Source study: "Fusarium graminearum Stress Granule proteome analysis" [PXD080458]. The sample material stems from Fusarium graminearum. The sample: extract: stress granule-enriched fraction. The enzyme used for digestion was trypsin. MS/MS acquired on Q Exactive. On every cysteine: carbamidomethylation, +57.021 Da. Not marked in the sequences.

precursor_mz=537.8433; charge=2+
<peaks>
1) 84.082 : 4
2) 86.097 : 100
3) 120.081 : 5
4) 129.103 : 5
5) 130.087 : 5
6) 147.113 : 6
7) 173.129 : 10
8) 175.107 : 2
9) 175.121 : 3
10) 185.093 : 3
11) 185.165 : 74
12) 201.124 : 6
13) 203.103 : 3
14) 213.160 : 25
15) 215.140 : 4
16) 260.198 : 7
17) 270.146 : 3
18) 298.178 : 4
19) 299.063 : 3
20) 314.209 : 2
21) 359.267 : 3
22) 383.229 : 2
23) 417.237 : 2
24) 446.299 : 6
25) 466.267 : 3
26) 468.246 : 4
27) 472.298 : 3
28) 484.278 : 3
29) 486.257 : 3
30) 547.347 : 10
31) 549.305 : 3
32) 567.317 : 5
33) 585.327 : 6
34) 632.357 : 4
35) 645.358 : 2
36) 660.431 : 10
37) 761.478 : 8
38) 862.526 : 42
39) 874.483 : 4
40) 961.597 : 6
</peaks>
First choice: IVTTLTSVLK - 0.99
Mods: none; Molecular formula: C49H91N11O15; Calculated mass: 1073.6696 Da; Precursor error: +2.3 ppm; Matched intensity: 86%; Bonds covered: 9 of 9; Protein's organism: Gibberella zeae; Precursor neutral mass: 1073.672 Da
Annotation:
y1 147.11
y2 260.20
y3 359.27
y4 446.30
y5 547.35
y6 660.43
y7 761.48
y8 862.53
y9 961.60
b2 213.16
b3 314.21
y1-H2O 129.10
y1-NH3 130.09
y9-H2O++ 472.30
a2 185.17
VT-CO internal 173.13
TT-CO internal 175.11
TT-H2O internal 185.09
VT internal 201.12
TT internal 203.10
TL internal 215.14
TTLT internal 417.24
imm. K-NH3 84.08
imm. L/I 86.10